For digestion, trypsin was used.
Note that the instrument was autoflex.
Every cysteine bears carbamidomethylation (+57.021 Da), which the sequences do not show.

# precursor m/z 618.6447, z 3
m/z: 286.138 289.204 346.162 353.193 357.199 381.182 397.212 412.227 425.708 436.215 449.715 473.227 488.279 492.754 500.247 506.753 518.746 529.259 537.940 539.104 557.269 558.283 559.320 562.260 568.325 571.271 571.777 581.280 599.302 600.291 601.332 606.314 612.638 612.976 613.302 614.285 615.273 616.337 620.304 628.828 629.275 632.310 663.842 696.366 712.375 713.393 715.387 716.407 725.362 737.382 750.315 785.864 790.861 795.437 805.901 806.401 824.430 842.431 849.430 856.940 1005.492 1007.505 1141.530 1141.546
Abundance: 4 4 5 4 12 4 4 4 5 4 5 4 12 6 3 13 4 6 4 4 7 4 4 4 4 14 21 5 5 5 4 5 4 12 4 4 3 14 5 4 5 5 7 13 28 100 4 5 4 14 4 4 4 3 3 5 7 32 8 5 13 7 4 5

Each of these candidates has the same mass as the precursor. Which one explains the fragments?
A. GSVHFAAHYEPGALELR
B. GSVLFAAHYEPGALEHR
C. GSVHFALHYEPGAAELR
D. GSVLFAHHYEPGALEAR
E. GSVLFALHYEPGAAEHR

Pick C, GSVHFALHYEPGAAELR. The b and y ion matches total 5 for A, 1 for B, 17 for C, 14 for D and 2 for E.

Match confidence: 0.99
Annotation: [(353.193, "a4"), (357.199, "y7^2"), (381.182, "b4"), (488.279, "y4"), (506.753, "b9^2"), (559.320, "y5"), (562.260, "b10-18^2"), (571.271, "b10^2"), (571.777, "y10^2"), (581.280, "b6-18"), (612.638, "parent-18^3"), (612.976, "parent-17^3"), (616.337, "y6"), (663.842, "y12^2"), (696.366, "y7-17"), (712.375, "b7"), (713.393, "y7"), (737.382, "y13^2"), (805.901, "y14^2"), (806.401, "y14^2 M+1"), (824.430, "y8-18"), (842.431, "y8"), (849.430, "b8"), (1005.492, "y9"), (1141.546, "b10")]